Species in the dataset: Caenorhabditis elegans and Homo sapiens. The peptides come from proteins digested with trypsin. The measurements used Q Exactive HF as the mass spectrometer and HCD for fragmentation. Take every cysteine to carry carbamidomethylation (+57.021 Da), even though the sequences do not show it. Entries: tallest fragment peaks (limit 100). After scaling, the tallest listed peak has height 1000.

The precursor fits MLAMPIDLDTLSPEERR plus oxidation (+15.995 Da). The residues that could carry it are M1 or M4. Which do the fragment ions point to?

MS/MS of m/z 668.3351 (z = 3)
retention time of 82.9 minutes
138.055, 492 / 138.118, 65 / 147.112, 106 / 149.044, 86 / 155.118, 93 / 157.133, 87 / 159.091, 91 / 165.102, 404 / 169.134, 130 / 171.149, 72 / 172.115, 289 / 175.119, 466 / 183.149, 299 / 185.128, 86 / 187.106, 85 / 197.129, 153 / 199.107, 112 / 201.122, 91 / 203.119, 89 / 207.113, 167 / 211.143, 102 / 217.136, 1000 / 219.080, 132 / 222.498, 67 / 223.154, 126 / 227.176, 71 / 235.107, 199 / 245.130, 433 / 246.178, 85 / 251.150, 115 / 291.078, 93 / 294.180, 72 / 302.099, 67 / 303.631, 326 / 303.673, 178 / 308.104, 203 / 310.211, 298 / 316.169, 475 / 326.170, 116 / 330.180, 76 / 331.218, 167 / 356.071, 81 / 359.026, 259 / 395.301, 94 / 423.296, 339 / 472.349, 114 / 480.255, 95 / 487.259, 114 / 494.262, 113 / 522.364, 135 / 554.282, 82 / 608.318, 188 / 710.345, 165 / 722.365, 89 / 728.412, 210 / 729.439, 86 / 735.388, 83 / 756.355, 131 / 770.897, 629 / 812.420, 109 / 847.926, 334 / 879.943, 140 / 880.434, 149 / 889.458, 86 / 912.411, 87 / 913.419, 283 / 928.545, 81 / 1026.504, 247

The modification must be on M4, not on M1, to fit b2 at 245.130 and b3 at 316.169. It is on M4, making the peptide MLAM[+15.9949]PIDLDTLSPEERR.

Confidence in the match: 0.99
Matched peaks:
175.119 y1
217.136 a2
245.130 b2
316.169 b3
326.170 internal PID
331.218 y2
494.262 y8(2+)
554.282 internal PIDLD
608.318 y10(2+)
722.365 y12(2+)
756.355 y6-17
770.897 y13(2+)